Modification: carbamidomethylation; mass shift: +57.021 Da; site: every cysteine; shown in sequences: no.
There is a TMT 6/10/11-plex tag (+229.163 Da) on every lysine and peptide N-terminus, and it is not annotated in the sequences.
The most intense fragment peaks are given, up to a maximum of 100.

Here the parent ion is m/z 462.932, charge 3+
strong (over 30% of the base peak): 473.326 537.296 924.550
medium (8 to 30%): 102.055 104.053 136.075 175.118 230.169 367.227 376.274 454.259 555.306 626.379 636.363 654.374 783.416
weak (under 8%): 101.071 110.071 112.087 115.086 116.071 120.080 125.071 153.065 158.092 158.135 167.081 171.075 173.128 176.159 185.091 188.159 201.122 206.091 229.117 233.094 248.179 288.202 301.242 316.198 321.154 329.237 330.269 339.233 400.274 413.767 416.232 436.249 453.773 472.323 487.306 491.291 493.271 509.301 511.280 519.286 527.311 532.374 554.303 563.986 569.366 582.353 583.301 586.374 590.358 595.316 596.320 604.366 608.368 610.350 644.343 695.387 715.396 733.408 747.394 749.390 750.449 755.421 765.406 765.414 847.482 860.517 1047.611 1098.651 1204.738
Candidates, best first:
#1 HSTVEMPK	secure
Modifications: only the fixed ones; Chemical formula: C55[13C]8H105N13[15N]2O17S; Intensity explained: 63%; Cleavages seen: 7 of 7; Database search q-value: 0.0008; Organism: Nematostella vectensis; Observed mass: 1385.774 Da
Assignments: 473.326 [y2] | 537.296 [b3-H2O] | 555.306 [b3] | 230.169 [intact tag] | 376.274 [y1] | 783.416 [b5] | 104.053 [imm(M)] | 367.227 [b1] | 654.374 [b4] | 102.055 [imm(E)] | 626.379 [a4] | 454.259 [b2] | 636.363 [b4-H2O] | 604.366 [y3] | 755.421 [a5] | 110.071 [imm(H)] | 527.311 [a3] | 436.249 [b2-H2O] | 229.117 [int. VE] | 339.233 [a1] | 733.408 [y4] | 715.396 [y4-H2O] | 201.122 [int. TV] | 173.128 [int. TV-CO] | 765.406 [b5-H2O]

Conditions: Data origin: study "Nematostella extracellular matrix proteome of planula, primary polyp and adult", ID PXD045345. The material is from Nematostella vectensis. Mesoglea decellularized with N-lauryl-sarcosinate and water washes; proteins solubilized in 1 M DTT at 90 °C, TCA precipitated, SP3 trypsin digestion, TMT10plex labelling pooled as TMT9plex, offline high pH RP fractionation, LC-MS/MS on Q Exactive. The sample: material: decellularized mesoglea (extracellular matrix). Digestion was done with trypsin. These spectra were measured on Q Exactive.